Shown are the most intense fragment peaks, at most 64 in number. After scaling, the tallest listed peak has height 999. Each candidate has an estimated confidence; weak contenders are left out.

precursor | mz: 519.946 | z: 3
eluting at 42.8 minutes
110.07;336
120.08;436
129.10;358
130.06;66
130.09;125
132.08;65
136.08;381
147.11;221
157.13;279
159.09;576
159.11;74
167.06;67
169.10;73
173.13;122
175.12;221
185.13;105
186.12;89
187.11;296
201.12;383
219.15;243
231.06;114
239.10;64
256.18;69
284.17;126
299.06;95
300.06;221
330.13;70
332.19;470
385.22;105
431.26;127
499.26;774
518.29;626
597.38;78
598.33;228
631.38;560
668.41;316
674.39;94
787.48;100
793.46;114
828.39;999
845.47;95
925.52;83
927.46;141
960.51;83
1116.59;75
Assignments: [(147.11, "y1 +K"), (332.19, "y3 +GQ"), (431.26, "y4 +V"), (518.29, "y5 +S"), (631.38, "y6 +L"), (845.47, "y8 +DV"), (960.51, "y9 +D"), (256.18, "b2 +RV"), (385.22, "b3 +E"), (499.26, "b4 +N"), (598.33, "b5 +V"), (828.39, "b7 +DD"), (927.46, "b8 +V"), (129.10, "y1-H2O"), (130.09, "y1-NH3"), (120.08, "b2-NH3^2"), (159.11, "int(SV-CO)"), (169.10, "int(SV-H2O)"), (173.13, "int(LS-CO)"), (187.11, "int(SV)"), (201.12, "int(LS)"), (231.06, "int(DD)"), (330.13, "int(VDD)")]
Best match: RVENVDDVLSVGQK
Confidence in the match: high, 99%
Alternatives: none in contention
Mods: none; Elemental formula: C65H112N20O24; Calculated monoisotopic mass: 1556.8158 Da; Bond coverage: 11 of 13; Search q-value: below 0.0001; From protein: Polyribonucleotide nucleotidyltransferase (pnp, A0AAJ5SH08); Order taken from the database: R1-V2, G12-Q13

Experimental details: Species: Microbacterium sp. Recorded for this sample: strain: HG3. Cleaved with trypsin. The instrument used was Q Exactive HF.